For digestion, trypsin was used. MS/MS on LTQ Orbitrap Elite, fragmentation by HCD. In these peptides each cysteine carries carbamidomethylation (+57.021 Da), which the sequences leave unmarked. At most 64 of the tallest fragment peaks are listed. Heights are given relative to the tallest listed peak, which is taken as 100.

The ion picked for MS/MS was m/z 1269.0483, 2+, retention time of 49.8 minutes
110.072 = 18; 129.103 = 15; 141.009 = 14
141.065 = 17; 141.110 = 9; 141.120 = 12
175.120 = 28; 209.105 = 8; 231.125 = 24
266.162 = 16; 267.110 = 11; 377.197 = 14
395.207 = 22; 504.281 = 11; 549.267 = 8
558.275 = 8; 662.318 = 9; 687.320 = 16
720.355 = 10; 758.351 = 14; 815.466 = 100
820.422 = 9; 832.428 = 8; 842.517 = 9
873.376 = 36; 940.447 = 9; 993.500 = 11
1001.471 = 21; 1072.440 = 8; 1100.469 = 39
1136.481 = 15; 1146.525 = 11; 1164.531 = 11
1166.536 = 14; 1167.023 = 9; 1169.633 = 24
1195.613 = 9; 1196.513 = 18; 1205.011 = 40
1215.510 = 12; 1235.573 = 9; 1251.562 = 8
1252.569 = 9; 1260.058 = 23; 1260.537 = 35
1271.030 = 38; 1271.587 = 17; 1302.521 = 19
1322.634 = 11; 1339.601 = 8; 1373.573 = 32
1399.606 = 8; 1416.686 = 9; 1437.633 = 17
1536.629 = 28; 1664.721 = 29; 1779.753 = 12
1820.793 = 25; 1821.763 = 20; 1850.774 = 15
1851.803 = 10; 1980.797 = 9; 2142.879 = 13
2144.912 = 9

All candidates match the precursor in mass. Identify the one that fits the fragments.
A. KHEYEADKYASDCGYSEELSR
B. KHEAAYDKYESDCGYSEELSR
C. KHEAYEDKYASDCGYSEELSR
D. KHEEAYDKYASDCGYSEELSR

Choice A, KHEYEADKYASDCGYSEELSR. A count of matched b and y ions gives 25 for A, 14 for B, 22 for C and 22 for D.

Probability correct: 0.99
What each peak is: H immonium at 110.072; y1 at 175.120; b2 at 266.162; int. HE at 267.110; b3-H2O at 377.197; b3 at 395.207; y4 at 504.281; b4 at 558.275; b5 at 687.320; y6 at 720.355; b6 at 758.351; b7 at 873.376; y8 at 940.447; b8 at 1001.471; y9 at 1100.469; y19 2+ at 1136.481; b9-H2O at 1146.525; b9 at 1164.531; y20 2+ at 1205.011; y10 at 1215.510; b10 at 1235.573; parent-H2O 2+ at 1260.058; parent-NH3 2+ at 1260.537; y11 at 1302.521; y12 at 1373.573; b12 at 1437.633; y13 at 1536.629; y14 at 1664.721; y15 at 1779.753; y16 at 1850.774; y18 at 2142.879